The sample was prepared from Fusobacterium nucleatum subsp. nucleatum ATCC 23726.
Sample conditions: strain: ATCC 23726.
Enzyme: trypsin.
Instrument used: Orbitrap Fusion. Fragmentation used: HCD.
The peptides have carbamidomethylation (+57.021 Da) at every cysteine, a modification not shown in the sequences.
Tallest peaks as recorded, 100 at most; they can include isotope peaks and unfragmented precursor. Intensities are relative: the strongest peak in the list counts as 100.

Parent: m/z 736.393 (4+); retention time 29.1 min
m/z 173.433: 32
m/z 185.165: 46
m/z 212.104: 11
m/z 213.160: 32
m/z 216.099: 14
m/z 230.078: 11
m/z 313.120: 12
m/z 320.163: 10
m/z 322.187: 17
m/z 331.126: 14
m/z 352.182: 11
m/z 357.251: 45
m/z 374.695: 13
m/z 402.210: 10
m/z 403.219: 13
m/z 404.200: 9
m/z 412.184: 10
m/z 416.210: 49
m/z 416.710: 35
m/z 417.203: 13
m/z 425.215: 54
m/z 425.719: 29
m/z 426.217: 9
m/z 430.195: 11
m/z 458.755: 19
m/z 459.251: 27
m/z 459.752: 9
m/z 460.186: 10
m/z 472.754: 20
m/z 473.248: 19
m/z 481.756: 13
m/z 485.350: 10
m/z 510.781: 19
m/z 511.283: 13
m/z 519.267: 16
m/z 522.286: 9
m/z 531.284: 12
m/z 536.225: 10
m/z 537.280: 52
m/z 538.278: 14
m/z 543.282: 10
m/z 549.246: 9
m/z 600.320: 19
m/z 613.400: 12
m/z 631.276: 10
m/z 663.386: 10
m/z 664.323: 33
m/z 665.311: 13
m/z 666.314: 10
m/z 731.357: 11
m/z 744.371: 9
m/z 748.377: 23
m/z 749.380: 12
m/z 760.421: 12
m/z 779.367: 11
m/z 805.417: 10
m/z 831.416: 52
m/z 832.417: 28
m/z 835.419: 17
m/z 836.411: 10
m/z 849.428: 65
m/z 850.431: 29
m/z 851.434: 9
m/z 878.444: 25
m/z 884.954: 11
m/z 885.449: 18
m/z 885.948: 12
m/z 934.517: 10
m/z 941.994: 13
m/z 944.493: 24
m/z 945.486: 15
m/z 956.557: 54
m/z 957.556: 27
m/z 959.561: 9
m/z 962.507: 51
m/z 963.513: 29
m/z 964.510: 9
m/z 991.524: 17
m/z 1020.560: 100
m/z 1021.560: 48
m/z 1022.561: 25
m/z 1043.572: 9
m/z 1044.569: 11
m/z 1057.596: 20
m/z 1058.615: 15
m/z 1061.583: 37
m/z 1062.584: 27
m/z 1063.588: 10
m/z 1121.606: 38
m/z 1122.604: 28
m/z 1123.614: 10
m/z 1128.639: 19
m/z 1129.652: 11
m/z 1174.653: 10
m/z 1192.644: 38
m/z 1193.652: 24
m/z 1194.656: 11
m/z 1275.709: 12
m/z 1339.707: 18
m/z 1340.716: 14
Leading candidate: IAHTNPNTLVIVDNTFATPYM(ox)QKPLK (possible); else LAHTNPNTLVIVDNTFATPYM(ox)QKPLK (possible)
Ions assigned for the first candidate: 185.17 int LV-CO, 212.10 int NP, 213.16 int LV, 216.10 int TN, 230.08 int DN, 320.16 int TFA, 322.19 b3, 331.13 int DNT, 357.25 y3, 374.70 b7^2, 404.20 int M(ox)QK, 416.21 b8-H2O^2, 416.71 b8-H2O^2 M+1, 425.22 b8^2, 425.72 b8^2 M+1, 426.22 b8^2 M+2, 430.20 int VDNT, 472.75 b9-H2O^2, 473.25 b9-NH3^2, 481.76 b9^2, 485.35 y4, 510.78 y8^2, 511.28 y8^2 M+1, 519.27 b5-H2O, 522.29 b10-H2O^2, 531.28 b10^2, 537.28 b5, 613.40 y5, 731.36 b7-NH3, 748.38 b7, 749.38 b7 M+1, 831.42 b8-H2O, 832.42 b8-H2O M+1, 835.42 y14^2, 849.43 b8, 850.43 b8 M+1, 851.43 b8 M+2, 884.95 y15^2, 885.45 y15^2 M+1, 885.95 y15^2 M+2, 934.52 a9, 944.49 b9-H2O, 956.56 y8-CH4SO, 957.56 y8-CH4SO M+1, 962.51 b9, 963.51 b9 M+1, 964.51 b9 M+2, 1020.56 y8, 1021.56 y8 M+1, 1022.56 y8 M+2, 1043.57 b10-H2O, 1044.57 b10-NH3, 1061.58 b10, 1062.58 b10 M+1, 1063.59 b10 M+2, 1121.61 y9, 1122.60 y9 M+1, 1123.61 y9 M+2, 1128.64 y10-CH4SO, 1129.65 y10-CH4SO M+1, 1174.65 b11, 1192.64 y10, 1193.65 y10 M+1, 1194.66 y10 M+2, 1275.71 y11-CH4SO, 1339.71 y11, 1340.72 y11 M+1